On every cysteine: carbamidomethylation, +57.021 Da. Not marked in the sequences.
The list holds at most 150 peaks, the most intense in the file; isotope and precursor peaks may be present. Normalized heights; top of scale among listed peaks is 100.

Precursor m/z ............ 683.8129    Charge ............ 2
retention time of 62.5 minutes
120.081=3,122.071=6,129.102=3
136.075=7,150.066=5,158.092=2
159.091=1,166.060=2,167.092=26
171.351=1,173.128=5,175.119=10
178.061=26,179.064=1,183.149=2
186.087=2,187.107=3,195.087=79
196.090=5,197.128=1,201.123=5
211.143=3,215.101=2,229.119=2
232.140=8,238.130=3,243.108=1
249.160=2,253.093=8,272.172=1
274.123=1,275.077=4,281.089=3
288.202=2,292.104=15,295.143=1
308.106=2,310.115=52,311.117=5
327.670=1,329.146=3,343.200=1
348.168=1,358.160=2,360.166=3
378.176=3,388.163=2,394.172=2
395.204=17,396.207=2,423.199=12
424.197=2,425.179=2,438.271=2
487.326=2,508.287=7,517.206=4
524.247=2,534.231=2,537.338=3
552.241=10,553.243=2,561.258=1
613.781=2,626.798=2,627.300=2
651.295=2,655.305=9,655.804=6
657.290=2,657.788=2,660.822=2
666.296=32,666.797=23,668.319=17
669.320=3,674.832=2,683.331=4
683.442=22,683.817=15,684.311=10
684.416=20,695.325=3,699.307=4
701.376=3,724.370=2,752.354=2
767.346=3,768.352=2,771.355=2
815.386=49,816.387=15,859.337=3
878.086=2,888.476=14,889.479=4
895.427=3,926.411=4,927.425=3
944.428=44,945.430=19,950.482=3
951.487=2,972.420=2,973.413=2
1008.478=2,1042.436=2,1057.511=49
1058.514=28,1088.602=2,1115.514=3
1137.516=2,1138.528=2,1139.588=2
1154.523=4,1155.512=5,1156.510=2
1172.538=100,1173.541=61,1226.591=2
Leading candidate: GHDLEFCLYGR, 99%
Modifications: only the fixed ones | Mass error: -1.7 ppm | Explained intensity: 71% | Cleavages seen: 10 of 10 | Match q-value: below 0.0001 | Species: Homo sapiens
Interpreted peaks: 120.081 -> imm. F; 136.075 -> imm. Y; 158.092 -> y1-NH3+; 167.092 -> a2+; 175.119 -> y1+; 195.087 -> b2+; 196.090 -> b2+ isotope; 201.123 -> internal DL-CO; 229.119 -> internal DL; 232.140 -> y2+; 253.093 -> internal HD; 274.123 -> internal CL; 292.104 -> b3-H2O+; 308.106 -> internal FC; 310.115 -> b3+; 311.117 -> b3+ isotope; 358.160 -> internal DLE; 378.176 -> y3-NH3+; 395.204 -> y3+; 396.207 -> y3+ isotope; 423.199 -> b4+; 508.287 -> y4+; 524.247 -> a5+; 534.231 -> b5-H2O+; 552.241 -> b5+; 553.243 -> b5+ isotope; 651.295 -> y5-NH3+; 655.305 -> y10++; 655.804 -> y10++ isotope; 668.319 -> y5+; 669.320 -> y5+ isotope; 683.817 -> precursor++; 699.307 -> b6+; 815.386 -> y6+; 816.387 -> y6+ isotope; 859.337 -> b7+; 926.411 -> y7-H2O+; 944.428 -> y7+; 945.430 -> y7+ isotope; 972.420 -> b8+; 1057.511 -> y8+; 1058.514 -> y8+ isotope; 1154.523 -> y9-H2O+; 1155.512 -> y9-NH3+; 1156.510 -> y9-NH3+ isotope; 1172.538 -> y9+; 1173.541 -> y9+ isotope

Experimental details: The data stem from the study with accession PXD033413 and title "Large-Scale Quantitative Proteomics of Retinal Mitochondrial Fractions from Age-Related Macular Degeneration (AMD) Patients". Origin (species): Homo sapiens. Sample details: material: retinal pigment epithelium, organelle-enriched fraction; clinical group: early AMD (Minnesota Grading System stage 2). Proteolysis was carried out with trypsin. The experiment used Orbitrap Fusion Lumos as its mass spectrometer.